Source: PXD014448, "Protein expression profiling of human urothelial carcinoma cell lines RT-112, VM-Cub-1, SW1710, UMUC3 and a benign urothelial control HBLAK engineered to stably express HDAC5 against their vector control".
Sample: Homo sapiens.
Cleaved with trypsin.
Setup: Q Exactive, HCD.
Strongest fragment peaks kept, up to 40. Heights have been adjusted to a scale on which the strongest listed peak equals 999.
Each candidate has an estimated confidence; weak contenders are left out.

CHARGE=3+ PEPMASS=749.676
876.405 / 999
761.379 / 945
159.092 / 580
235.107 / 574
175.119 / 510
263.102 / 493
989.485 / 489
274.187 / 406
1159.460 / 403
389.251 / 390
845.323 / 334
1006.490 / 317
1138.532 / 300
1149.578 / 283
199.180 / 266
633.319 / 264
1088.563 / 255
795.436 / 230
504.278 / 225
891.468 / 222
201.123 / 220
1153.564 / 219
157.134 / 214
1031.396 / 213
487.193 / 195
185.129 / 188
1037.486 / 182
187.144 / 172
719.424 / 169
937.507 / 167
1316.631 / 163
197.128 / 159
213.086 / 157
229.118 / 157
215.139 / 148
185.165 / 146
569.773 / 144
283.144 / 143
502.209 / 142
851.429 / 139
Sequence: DFSHPC[Carbamidomethyl]TWQVLDGAEDTLR
Match probability: 0.99
Molecular formula: C97H143N27O33S
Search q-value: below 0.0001
Interpreted peaks: 159.09 Imm-W | 175.12 y1 | 187.14 int. TL-CO | 197.13 int. TL-H2O | 201.12 int. LD-CO | 215.14 int. TL | 229.12 int. LD | 235.11 a2 | 263.10 b2 | 389.25 y3 | 487.19 b4 | 504.28 y4 | 633.32 y5 | 761.38 y7 | 845.32 b7 | 876.41 y8 | 989.49 y9 | 1031.40 b8 | 1088.56 y10 | 1159.46 b9